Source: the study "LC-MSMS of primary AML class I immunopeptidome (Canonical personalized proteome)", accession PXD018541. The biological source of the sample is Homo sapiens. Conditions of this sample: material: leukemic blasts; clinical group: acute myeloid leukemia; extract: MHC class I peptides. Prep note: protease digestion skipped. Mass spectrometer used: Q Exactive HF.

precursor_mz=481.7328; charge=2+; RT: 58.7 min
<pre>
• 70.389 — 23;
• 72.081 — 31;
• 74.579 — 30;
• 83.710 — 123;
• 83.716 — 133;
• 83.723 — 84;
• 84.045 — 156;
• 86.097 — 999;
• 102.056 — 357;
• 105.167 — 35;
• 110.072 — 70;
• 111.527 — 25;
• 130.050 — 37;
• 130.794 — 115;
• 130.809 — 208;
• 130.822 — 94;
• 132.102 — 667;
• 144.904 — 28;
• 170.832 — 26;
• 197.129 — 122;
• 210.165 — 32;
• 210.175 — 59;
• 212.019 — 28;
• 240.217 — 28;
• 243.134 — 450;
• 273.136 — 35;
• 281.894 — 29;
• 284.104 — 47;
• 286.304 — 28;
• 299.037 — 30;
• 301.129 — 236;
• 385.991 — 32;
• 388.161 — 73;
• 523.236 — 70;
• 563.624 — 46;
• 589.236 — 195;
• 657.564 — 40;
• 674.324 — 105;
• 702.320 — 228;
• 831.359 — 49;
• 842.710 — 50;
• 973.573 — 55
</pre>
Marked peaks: 132.102 = y1 | 301.129 = b2 | 388.161 = b3 | 589.236 = b6 | 702.320 = b7 | 831.359 = b8 | 243.134 = y2-H2O | 273.136 = a2 | 674.324 = a7 | 84.045 = imm. E-H2O | 86.097 = imm. L/I | 102.056 = imm. E | 110.072 = imm. H
Peptide call: YHSSGGLEL, probability 0.99
Modifications: none
Molecular formula: C42H63N11O15
Bonds covered: 5 of 8
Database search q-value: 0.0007
Source protein: A-kinase anchor protein 9 (AKAP9, Q99996)
Position in protein: 3814-3822
Species: Homo sapiens
Observed mass: 961.451 Da